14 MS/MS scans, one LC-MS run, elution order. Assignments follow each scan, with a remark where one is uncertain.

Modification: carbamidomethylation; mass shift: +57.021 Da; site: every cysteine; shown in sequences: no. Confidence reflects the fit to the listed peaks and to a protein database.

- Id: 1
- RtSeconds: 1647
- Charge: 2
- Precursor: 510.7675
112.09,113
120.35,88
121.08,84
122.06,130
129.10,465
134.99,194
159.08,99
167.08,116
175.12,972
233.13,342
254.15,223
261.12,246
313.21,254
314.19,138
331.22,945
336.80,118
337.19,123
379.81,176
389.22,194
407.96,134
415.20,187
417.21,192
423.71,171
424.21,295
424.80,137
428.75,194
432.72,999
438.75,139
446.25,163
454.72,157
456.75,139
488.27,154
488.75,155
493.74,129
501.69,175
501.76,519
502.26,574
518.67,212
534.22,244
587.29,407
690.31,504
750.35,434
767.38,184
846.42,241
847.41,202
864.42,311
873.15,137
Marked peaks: y1 = 175.12, y2 = 331.22, y3 = 446.25, y6 = 767.38, y7 = 864.42, y7++ = 432.72, b2 = 254.15, b3 = 417.21, b6 = 690.31, b7 = 846.42, b7++ = 423.71, y2-H2O = 313.21, y2-NH3 = 314.19, y5-NH3 = 587.29, y6-NH3 = 750.35, y7-NH3 = 847.41, y7-NH3++ = 424.21, b7-NH3++ = 415.20, a1 = 129.10, a3 = 389.22, prec-H2O++ = 501.76, prec-NH3++ = 502.26, int. TG = 159.08, int. PY-CO = 233.13, int. PY = 261.12, int. PYTGD = 534.22, immonium R-NH3 = 112.09
Sequence: K(fo)PYTGDRR
How sure: leaning
Runners-up: (fo)-KPYTGDRR - doubtful

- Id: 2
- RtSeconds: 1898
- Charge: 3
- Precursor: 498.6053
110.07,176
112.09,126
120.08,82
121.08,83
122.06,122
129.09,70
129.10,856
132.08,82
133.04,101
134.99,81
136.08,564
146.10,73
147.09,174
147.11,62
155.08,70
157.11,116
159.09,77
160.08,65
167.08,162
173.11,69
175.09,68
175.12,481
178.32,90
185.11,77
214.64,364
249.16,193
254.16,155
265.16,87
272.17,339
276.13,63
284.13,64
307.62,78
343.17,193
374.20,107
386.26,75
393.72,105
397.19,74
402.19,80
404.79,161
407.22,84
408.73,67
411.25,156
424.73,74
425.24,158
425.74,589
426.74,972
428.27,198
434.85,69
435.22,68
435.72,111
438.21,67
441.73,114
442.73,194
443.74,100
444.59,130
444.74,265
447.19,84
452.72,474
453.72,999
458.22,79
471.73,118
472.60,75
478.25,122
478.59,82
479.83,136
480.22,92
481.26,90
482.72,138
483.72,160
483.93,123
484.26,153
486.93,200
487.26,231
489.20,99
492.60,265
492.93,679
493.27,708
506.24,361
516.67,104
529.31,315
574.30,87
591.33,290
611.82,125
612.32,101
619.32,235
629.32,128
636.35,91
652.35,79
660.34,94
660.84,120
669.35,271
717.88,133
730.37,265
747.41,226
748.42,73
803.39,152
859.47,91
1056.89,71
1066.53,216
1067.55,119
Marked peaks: y1 = 175.12, y2 = 272.17, y3 = 428.27, y3++ = 214.64, y5++ = 374.20, y10++ = 669.35, b3 = 343.17, b4 = 506.24, b5 = 619.32, b6 = 747.41, b7++ = 424.73, b8 = 1066.53, b9++ = 611.82, b10++ = 660.34, y1-H2O = 157.11, y2-H2O = 254.16, y3-NH3 = 411.25, y4-NH3 = 629.32, y5-NH3 = 730.37, y10-NH3++ = 660.84, b4-NH3 = 489.20, a5 = 591.33, prec-H2O+++ = 492.60, prec-NH3+++ = 492.93, immonium R-NH3 = 112.09, immonium Y = 136.08, immonium W = 159.09, prec-NH3+++ isotope = 493.27
Sequence: RGEYIKTW(diox)RPR
How sure: fairly confident
Runners-up: -
PTMs: dioxidation on W8
Formula: C66H104N22O18
Theoretical neutral mass: 1492.7899 Da
Mass error: +2.8 ppm
Bonds covered: 9 of 10

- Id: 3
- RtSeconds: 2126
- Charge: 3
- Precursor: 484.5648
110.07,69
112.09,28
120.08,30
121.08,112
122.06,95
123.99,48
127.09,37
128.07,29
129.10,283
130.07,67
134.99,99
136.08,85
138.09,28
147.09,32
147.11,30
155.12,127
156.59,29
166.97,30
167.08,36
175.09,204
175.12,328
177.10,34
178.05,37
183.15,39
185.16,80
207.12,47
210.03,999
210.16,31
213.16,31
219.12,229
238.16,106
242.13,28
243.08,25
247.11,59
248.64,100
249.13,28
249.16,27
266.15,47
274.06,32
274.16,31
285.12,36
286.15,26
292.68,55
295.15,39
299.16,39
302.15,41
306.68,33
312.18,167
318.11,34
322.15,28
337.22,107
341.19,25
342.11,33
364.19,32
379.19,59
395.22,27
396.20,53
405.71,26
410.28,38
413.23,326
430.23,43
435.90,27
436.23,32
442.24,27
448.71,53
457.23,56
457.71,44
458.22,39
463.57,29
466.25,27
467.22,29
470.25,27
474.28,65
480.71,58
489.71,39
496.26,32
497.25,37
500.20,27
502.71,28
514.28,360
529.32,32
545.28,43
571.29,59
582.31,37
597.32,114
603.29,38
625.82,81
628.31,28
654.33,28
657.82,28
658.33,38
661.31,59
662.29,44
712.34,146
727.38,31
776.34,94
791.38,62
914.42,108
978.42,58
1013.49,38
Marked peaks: y1 = 175.12, y2 = 312.18, y2++ = 156.59, y3 = 413.23, y3++ = 207.12, y4 = 514.28, y7 = 978.42, y7++ = 489.71, y9++ = 603.29, b2 = 247.11, b4 = 474.28, y2-NH3 = 295.15, y3-H2O = 395.22, y3-NH3 = 396.20, y4-H2O = 496.26, y4-NH3 = 497.25, y4-H2O++ = 248.64, y7-H2O++ = 480.71, b4-CH4SO = 410.28, a2 = 219.12, immonium H = 110.07, immonium R-NH3 = 112.09
Sequence: M(ox)VKVW(diox)DMTTHR
How sure: leaning
Runners-up: M(ox)VKVWDM(diox)TTHR - doubtful

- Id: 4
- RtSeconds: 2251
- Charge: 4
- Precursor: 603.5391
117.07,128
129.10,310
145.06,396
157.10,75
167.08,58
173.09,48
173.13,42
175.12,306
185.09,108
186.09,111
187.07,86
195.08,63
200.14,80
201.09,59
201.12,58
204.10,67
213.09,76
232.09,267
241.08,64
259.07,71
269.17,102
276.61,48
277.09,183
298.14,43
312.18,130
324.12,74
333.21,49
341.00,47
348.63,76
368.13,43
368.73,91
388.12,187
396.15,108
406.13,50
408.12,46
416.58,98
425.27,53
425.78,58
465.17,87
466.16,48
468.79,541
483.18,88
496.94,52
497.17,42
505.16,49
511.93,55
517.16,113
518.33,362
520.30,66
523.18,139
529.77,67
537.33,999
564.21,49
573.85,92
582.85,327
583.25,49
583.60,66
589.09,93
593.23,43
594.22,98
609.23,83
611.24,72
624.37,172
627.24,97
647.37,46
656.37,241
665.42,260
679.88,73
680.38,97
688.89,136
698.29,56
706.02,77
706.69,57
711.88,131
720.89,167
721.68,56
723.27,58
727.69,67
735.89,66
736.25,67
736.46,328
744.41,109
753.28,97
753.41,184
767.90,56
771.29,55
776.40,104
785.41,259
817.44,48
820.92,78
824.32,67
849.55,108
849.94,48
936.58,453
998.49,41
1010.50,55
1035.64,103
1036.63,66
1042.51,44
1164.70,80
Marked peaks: y1 = 175.12, y2 = 312.18, y4 = 537.33, y4++ = 269.17, y5 = 665.42, y5++ = 333.21, y6 = 736.46, y6++ = 368.73, y7 = 849.55, y7++ = 425.27, y8 = 936.58, y8++ = 468.79, y9 = 1035.64, y9++ = 518.33, y10 = 1164.70, y10++ = 582.85, y11++ = 656.37, y12++ = 720.89, y13++ = 785.41, y14++ = 820.92, y18++ = 998.49, b2 = 145.06, b3 = 232.09, b7 = 627.24, b9 = 771.29, y4-NH3 = 520.30, y10-H2O++ = 573.85, y11-CH4SO++ = 624.37, y11-H2O++ = 647.37, y12-CH4SO++ = 688.89, y12-H2O++ = 711.88, y13-CH4SO++ = 753.41, y13-H2O++ = 776.40, b7-H2O = 609.23, b9-H2O = 753.28, b10-H2O = 824.32, a2 = 117.07, a3 = 204.10, int. SP-CO = 157.10, int. SP-H2O = 167.08, int. AE-CO = 173.09, int. SL-CO = 173.13, int. SP = 185.09, int. AK = 200.14, int. AE = 201.09, int. SL = 201.12, int. EM(ox)-H2O = 259.07, int. EM(ox) = 277.09, int. EEM(ox)-H2O = 388.12, int. PSD(-h2o)N = 396.15, int. EEM(ox) = 406.13, int. PSD(-h2o)NS = 483.18, y7++ isotope = 425.78
Sequence: SGSPSD(-h2o)NSGAEEM(ox)EVSLAKPKHR
How sure: leaning
Runners-up: SGSPS(-h2o)DNSGAEEM(ox)EVSLAKPKHR - doubtful; SGSPSDNS(-h2o)GAEEM(ox)EVSLAKPKHR - doubtful

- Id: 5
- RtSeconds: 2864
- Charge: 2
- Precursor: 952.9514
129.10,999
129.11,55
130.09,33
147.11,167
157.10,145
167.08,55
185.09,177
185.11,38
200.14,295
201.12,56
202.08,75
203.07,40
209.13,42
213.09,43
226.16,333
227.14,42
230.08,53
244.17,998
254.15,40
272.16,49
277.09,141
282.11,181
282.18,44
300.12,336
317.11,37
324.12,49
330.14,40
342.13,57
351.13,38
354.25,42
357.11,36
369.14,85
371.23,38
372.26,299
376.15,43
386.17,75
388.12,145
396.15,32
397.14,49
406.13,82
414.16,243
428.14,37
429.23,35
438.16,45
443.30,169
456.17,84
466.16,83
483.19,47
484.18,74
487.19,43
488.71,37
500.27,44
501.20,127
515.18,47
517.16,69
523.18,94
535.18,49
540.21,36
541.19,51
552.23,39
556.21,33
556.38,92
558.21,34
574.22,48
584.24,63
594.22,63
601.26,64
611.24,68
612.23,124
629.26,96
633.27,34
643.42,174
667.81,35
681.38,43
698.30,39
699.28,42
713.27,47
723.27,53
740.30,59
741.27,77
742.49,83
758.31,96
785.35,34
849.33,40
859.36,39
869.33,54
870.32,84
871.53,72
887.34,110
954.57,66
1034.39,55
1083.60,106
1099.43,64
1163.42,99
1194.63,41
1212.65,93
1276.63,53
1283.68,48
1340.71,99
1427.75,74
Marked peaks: y1 = 147.11, y2 = 244.17, y3 = 372.26, y4 = 443.30, y5 = 556.38, y6 = 643.42, y7 = 742.49, y8 = 871.53, y11 = 1276.63, b2 = 185.09, b3 = 300.12, b4 = 414.16, b5 = 501.20, b7 = 629.26, b8 = 758.31, b9 = 887.34, b10 = 1034.39, b11 = 1163.42, y1-H2O = 129.10, y1-NH3 = 130.09, y2-H2O = 226.16, y2-NH3 = 227.14, y3-H2O = 354.25, y9-CH4SO = 954.57, y10-CH4SO = 1083.60, y11-CH4SO = 1212.65, y13-CH4SO = 1340.71, y14-CH4SO = 1427.75, b2-H2O = 167.08, b3-H2O = 282.11, b4-H2O = 396.15, b4-NH3 = 397.14, b5-H2O = 483.19, b5-NH3 = 484.18, b6-H2O = 540.21, b6-NH3 = 541.19, b7-H2O = 611.24, b7-NH3 = 612.23, b8-H2O = 740.30, b8-NH3 = 741.27, b9-H2O = 869.33, b9-NH3 = 870.32, a2 = 157.10, a4 = 386.17, a7 = 601.26, int. AK = 200.14, int. SL = 201.12, int. NS = 202.08, int. SD = 203.07, int. DN = 230.08, int. SLA-H2O = 254.15, int. SLA = 272.16, int. EM(ox) = 277.09, int. SDN = 317.11, int. NSGA = 330.14, int. VSLA = 371.23, int. M(ox)EV = 376.15, int. EEM(ox)-H2O = 388.12, int. EEM(ox) = 406.13, int. EVSL = 429.23
Sequence: PSDNSGAEEM(ox)EVSLAKPK
How sure: confident
Runners-up: -
PTMs: oxidation on M10
Formula: C78H129N21O32S
Theoretical neutral mass: 1903.8833 Da
Mass error: +2.6 ppm
Bonds covered: 15 of 17

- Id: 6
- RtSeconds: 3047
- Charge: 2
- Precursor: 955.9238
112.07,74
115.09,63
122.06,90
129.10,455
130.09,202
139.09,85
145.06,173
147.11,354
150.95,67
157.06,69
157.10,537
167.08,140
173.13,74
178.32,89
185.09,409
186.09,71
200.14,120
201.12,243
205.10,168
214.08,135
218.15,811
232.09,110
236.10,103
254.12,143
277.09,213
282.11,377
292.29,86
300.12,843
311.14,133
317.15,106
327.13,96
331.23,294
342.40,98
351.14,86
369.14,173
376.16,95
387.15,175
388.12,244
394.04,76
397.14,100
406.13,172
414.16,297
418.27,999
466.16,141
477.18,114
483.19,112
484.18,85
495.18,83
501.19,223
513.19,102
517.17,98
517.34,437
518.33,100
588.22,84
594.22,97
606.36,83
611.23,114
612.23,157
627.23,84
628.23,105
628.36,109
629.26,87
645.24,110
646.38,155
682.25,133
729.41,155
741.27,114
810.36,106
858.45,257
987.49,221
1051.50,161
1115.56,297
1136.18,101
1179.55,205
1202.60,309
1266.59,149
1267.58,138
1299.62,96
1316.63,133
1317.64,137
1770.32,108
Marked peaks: y1 = 147.11, y2 = 218.15, y3 = 331.23, y4 = 418.27, y5 = 517.34, y6 = 646.38, y9 = 1051.50, y11 = 1179.55, y12 = 1266.59, b2 = 145.06, b3 = 232.09, b7 = 645.24, y1-H2O = 129.10, y1-NH3 = 130.09, y2-H2O = 200.14, y2-NH3 = 201.12, y6-H2O = 628.36, y7-CH4SO = 729.41, y8-CH4SO = 858.45, y11-CH4SO = 1115.56, y12-CH4SO = 1202.60, y13-CH4SO = 1316.63, b3-H2O = 214.08, b4-H2O = 311.14, b6-H2O = 513.19, b7-NH3 = 628.23, int. PSD-H2O = 282.11, int. PSD = 300.12, int. M(ox)EV = 376.16, int. SPSD = 387.15, int. EEM(ox)-H2O = 388.12, int. EEM(ox) = 406.13, int. PSDN = 414.16, int. PSDNS = 501.19, y13-CH4SO isotope = 1317.64
Sequence: SGSPSDNSGAEEM(ox)EVSLAK
How sure: confident
Runners-up: -
PTMs: oxidation on M13
Formula: C75H123N21O35S
Theoretical neutral mass: 1909.8211 Da
Mass error: +6.2 ppm
Bonds covered: 11 of 18

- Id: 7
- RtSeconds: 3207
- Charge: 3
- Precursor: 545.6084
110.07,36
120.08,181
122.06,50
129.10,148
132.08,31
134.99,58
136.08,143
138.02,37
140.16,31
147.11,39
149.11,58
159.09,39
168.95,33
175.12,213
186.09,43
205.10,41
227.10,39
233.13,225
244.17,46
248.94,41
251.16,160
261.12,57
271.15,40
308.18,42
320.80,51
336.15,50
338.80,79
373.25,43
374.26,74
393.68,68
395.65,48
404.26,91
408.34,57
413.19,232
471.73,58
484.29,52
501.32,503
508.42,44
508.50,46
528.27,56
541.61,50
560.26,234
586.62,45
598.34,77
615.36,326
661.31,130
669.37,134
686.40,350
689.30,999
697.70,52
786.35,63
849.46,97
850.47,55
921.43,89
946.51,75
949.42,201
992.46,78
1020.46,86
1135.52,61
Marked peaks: y1 = 175.12, y3 = 404.26, y4 = 501.32, y4++ = 251.16, y5 = 615.36, y5++ = 308.18, y6 = 686.40, y7 = 849.46, y8 = 946.51, b4 = 413.19, b5 = 560.26, b6 = 689.30, b7 = 786.35, b7++ = 393.68, b8 = 949.42, b9 = 1020.46, y4-NH3 = 484.29, y5-NH3 = 598.34, y6-NH3 = 669.37, b6-H2O++ = 336.15, a6 = 661.31, a9 = 992.46, int. AN = 186.09, int. EP = 227.10, int. PY-CO = 233.13, int. PY = 261.12, int. NR = 271.15, immonium F = 120.08, immonium Y = 136.08
Sequence: (fo)-GGNRFEPYANPTKR
How sure: fairly confident
Runners-up: -
PTMs: formylation on the N-terminus
Formula: C71H107N23O22
Theoretical neutral mass: 1633.7961 Da
Mass error: +4.4 ppm
Bonds covered: 9 of 13

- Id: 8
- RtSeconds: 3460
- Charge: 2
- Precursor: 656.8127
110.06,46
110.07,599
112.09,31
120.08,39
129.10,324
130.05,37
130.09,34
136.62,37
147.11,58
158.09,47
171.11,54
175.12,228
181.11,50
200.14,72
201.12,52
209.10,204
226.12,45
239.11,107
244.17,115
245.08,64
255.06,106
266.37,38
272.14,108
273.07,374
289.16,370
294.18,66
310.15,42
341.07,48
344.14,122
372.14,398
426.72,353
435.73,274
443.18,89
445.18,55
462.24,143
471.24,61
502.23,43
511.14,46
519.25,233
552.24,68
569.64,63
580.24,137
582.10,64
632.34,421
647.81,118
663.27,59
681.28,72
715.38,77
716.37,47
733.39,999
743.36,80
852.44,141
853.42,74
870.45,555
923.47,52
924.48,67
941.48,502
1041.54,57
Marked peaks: y1 = 175.12, y2 = 289.16, y4 = 519.25, y5 = 632.34, y6 = 733.39, y7 = 870.45, y7++ = 435.73, y8 = 941.48, y8++ = 471.24, b2 = 273.07, b3 = 372.14, b4 = 443.18, b5 = 580.24, b6 = 681.28, y1-NH3 = 158.09, y2-NH3 = 272.14, y4-NH3 = 502.23, y6-H2O = 715.38, y7-H2O = 852.44, y7-NH3 = 853.42, y7-H2O++ = 426.72, y8-H2O = 923.47, y8-H2O++ = 462.24, b2-H2O = 255.06, b6-H2O = 663.27, a2 = 245.08, a3 = 344.14, a5 = 552.24, prec-H2O++ = 647.81, int. VA = 171.11, int. AH-CO = 181.11, int. AH = 209.10, int. HT = 239.11, int. AHT = 310.15, immonium H = 110.07, immonium R-NH3 = 112.09
Sequence: (fo)-DEVAHTLTENR
How sure: fairly confident
Runners-up: -
PTMs: formylation on the N-terminus
Formula: C53H85N17O22
Theoretical neutral mass: 1311.6055 Da
Mass error: +4.1 ppm
Bonds covered: 8 of 10

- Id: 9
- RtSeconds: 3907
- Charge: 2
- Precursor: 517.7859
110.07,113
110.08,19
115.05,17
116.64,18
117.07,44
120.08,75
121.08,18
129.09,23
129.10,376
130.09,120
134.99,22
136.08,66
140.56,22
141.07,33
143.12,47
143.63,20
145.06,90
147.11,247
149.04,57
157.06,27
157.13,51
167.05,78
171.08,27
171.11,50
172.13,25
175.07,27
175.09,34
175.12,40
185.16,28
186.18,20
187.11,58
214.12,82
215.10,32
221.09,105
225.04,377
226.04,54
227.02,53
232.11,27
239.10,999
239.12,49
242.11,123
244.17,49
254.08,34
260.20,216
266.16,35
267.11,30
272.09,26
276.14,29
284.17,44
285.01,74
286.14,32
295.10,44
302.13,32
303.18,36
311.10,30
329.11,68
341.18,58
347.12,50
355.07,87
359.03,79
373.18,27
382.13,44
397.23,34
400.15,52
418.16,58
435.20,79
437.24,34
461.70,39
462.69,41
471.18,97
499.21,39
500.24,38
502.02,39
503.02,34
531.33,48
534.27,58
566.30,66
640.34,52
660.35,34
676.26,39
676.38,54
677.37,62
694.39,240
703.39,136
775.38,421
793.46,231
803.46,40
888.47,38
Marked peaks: y1 = 147.11, y2 = 260.20, y4 = 531.33, y4++ = 266.16, y5 = 694.39, y6 = 793.46, y6++ = 397.23, b2 = 242.11, b3 = 341.18, b5 = 660.35, b6 = 775.38, b7 = 888.47, y1-H2O = 129.10, y1-NH3 = 130.09, y5-H2O = 676.38, y5-NH3 = 677.37, a1 = 115.05, a2 = 214.12, int. VYRD = 534.27, immonium Y = 136.08
Sequence: (fo)-NVVYRDLK
How sure: fairly confident
Runners-up: -
PTMs: formylation on the N-terminus
Formula: C46H75N13O14
Theoretical neutral mass: 1033.5556 Da
Mass error: +1.5 ppm
Bonds covered: 6 of 7

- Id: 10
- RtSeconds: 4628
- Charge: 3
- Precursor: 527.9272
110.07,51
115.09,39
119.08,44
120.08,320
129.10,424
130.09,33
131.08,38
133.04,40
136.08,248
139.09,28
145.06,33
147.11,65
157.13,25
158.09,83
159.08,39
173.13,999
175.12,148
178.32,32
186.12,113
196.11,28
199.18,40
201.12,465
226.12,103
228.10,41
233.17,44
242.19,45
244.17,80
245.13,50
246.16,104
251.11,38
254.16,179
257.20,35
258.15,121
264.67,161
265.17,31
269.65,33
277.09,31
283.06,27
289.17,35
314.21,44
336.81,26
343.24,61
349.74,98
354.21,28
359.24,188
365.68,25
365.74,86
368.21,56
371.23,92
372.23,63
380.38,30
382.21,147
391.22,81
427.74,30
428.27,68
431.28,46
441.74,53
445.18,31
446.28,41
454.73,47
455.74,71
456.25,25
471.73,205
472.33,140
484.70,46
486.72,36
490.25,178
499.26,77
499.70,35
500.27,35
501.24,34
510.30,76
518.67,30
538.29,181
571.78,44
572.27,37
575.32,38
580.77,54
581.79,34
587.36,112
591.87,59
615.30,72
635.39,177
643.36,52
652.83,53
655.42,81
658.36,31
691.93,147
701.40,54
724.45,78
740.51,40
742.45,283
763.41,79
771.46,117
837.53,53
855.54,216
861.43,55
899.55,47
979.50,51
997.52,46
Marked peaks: none made
Sequence: no confident match

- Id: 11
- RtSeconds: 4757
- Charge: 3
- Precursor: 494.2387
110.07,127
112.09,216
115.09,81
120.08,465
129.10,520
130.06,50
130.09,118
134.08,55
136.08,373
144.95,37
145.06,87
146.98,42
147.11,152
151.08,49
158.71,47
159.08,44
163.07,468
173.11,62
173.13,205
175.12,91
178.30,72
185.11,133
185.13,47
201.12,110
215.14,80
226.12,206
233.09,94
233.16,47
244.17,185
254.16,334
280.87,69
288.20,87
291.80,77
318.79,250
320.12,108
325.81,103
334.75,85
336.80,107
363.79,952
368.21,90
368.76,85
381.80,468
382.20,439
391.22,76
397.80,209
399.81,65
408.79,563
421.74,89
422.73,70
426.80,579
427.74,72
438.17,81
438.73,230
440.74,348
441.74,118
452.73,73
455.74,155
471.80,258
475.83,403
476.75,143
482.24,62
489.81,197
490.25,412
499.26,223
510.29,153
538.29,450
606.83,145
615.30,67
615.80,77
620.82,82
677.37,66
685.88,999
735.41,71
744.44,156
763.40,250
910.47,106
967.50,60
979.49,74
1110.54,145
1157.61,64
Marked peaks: y2 = 163.07, b2 = 254.16, b3 = 391.22, b4 = 538.29, b6 = 763.40, b6++ = 382.20, b7 = 910.47, b7++ = 455.74, b8++ = 499.26, y2-H2O = 145.06, b8-H2O = 979.49, b8-H2O++ = 490.25, b10-H2O++ = 615.30, b10-NH3++ = 615.80, a4 = 510.29, immonium H = 110.07, immonium R-NH3 = 112.09, immonium F = 120.08, immonium Y = 136.08
Sequence: RPHFPQFSYSASG
How sure: confident
Runners-up: -
PTMs: none
Formula: C68H93N19O19
Theoretical neutral mass: 1479.6895 Da
Mass error: +3.2 ppm
Bonds covered: 7 of 12

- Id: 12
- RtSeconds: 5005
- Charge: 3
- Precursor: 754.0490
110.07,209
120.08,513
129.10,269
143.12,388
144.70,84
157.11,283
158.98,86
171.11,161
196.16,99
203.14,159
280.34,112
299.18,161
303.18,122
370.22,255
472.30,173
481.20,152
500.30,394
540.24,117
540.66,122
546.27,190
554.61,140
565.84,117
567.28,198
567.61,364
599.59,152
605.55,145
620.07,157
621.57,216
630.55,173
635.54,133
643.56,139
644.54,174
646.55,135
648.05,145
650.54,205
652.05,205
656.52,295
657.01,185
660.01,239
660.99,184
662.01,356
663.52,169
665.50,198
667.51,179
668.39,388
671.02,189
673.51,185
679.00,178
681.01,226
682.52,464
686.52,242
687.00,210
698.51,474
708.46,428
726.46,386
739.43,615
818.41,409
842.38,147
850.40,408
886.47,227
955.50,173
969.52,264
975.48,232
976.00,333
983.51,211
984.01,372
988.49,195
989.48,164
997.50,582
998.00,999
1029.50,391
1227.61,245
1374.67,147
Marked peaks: y2 = 203.14, y9 = 969.52, y11 = 1227.61, y12 = 1374.67, b4 = 500.30, b5++ = 299.18, b6 = 668.39, b7 = 739.43, b7++ = 370.22, b8 = 886.47, b14++ = 850.40, b18++ = 1029.50, a4 = 472.30, immonium H = 110.07, immonium F = 120.08
Sequence: RPFVPAAM(ox)FEEHRDVTTGIA
How sure: fairly confident
Runners-up: -
PTMs: oxidation on M8
Formula: C100H154N28O30S
Theoretical neutral mass: 2259.1106 Da
Mass error: +6.4 ppm
Bonds covered: 9 of 19

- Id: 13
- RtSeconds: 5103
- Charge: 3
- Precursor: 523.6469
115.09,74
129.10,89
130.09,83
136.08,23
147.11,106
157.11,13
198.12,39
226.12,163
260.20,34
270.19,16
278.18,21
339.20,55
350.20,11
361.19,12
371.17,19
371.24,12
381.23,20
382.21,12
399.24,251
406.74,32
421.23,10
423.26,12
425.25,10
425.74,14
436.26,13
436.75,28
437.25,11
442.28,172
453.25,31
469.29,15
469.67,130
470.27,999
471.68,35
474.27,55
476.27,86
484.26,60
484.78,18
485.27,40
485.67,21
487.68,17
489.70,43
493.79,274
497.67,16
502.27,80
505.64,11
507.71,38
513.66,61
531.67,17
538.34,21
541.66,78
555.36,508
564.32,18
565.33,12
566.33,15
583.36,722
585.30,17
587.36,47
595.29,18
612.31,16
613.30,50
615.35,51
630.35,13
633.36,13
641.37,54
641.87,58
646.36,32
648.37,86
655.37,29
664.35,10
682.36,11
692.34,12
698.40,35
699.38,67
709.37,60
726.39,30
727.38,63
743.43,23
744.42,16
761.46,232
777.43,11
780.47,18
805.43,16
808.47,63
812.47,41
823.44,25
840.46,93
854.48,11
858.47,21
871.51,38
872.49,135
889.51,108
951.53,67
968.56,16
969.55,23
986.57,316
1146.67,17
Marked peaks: y1 = 147.11, y2 = 260.20, y3 = 423.26, y5 = 648.37, y6 = 761.46, y6++ = 381.23, y7 = 889.51, y8 = 986.57, y8++ = 493.79, b2 = 270.19, b3 = 399.24, b4 = 470.27, b5 = 583.36, b7 = 808.47, b10 = 1146.67, b11++ = 655.37, y1-H2O = 129.10, y1-NH3 = 130.09, y6-NH3 = 744.42, y7-H2O = 871.51, y7-NH3 = 872.49, y7-H2O++ = 436.26, y7-NH3++ = 436.75, y8-H2O = 968.56, y8-H2O++ = 484.78, y8-NH3++ = 485.27, y12-NH3++ = 698.40, b3-NH3 = 382.21, b4-NH3 = 453.25, b5-NH3 = 566.33, b11-H2O++ = 646.36, a3 = 371.24, a4 = 442.28, a5 = 555.36, a7 = 780.47, int. PQ-CO = 198.12, int. PQ = 226.12, int. IPQ = 339.20, int. ID(-h2o)KY = 502.27, int. PQID(-h2o)K = 564.32, int. PQID(-h2o)KY = 727.38, immonium Y = 136.08
Sequence: RIEAIPQID(-h2o)KYLK
How sure: fairly confident
Runners-up: -
PTMs: dehydration on D9
Formula: C73H121N19O19
Theoretical neutral mass: 1567.9086 Da
Mass error: +6.5 ppm
Bonds covered: 10 of 12

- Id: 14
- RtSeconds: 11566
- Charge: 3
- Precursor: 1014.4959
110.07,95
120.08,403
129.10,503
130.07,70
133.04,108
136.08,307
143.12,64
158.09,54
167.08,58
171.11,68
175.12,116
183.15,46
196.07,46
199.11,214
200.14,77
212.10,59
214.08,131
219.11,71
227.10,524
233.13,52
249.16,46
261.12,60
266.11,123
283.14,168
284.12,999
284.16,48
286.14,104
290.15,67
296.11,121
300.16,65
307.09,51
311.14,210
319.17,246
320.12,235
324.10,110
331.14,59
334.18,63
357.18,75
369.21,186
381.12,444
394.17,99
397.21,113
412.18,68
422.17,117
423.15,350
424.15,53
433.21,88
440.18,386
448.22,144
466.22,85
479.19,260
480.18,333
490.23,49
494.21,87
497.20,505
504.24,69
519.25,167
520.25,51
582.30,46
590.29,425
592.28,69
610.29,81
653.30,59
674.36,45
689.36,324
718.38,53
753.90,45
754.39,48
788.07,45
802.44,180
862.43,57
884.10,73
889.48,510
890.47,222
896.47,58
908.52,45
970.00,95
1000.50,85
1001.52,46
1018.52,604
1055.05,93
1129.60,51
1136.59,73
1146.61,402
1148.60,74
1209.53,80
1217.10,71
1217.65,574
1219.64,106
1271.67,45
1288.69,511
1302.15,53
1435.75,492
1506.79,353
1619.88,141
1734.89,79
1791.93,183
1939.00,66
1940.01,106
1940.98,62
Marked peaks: y1 = 175.12, y3 = 319.17, y4 = 448.22, y5 = 519.25, y6 = 590.29, y7 = 689.36, y8 = 802.44, y9 = 889.48, y10 = 1018.52, y11 = 1146.61, y12 = 1217.65, y13 = 1288.69, y14 = 1435.75, y14++ = 718.38, y15 = 1506.79, y15++ = 753.90, y16 = 1619.88, y17 = 1734.89, y18 = 1791.93, y18++ = 896.47, y19 = 1939.00, y19++ = 970.00, y21++ = 1055.05, y22++ = 1136.59, b2 = 214.08, b3 = 311.14, b4 = 440.18, b5 = 497.20, b6 = 610.29, y1-NH3 = 158.09, y10-H2O = 1000.50, y11-NH3 = 1129.60, y13-NH3 = 1271.67, b2-H2O = 196.07, b4-H2O = 422.17, b4-NH3 = 423.15, b5-H2O = 479.19, b5-NH3 = 480.18, b6-H2O = 592.28, a3 = 283.14, a4 = 412.18, int. GL-CO = 143.12, int. GL = 171.11, int. PE-CO = 199.11, int. AK = 200.14, int. NP = 212.10, int. AF = 219.11, int. PE = 227.10, int. PEG-H2O = 266.11, int. PEG = 284.12, int. GDL = 286.14, int. AFA = 290.15, int. CY-CO = 296.11, int. EGL = 300.16, int. FGD = 320.12, int. CY = 324.10, int. GLC = 331.14, int. YGL = 334.18, int. GDLA = 357.18, int. CYG = 381.12, int. PEGL = 397.21, int. LFGD = 433.21, int. GLCY = 494.21, immonium F = 120.08, immonium C(cam) = 133.04, immonium Y = 136.08, y15++ isotope = 754.39, y19 isotope = 1940.01
Sequence: (fo)-ANPEGLCYGLFGDLAFAAKESLVAAESGR
How sure: fairly confident
Runners-up: -
PTMs: formylation on the N-terminus
Formula: C134H205N35O44S
Theoretical neutral mass: 3040.4600 Da
Mass error: +1.9 ppm
Bonds covered: 25 of 28

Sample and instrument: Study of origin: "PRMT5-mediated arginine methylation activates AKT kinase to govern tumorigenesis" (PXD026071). Source organism: Homo sapiens. Experimental condition: strain: HEK293T; material: cells; genotype: HA-AKT1 overexpression; time: 48 h post transfection; extract: HA immunoprecipitation, AKT1 gel band. The enzyme used for digestion was trypsin. The peptide ions were fragmented by HCD; the mass spectrometer was Orbitrap Fusion Lumos.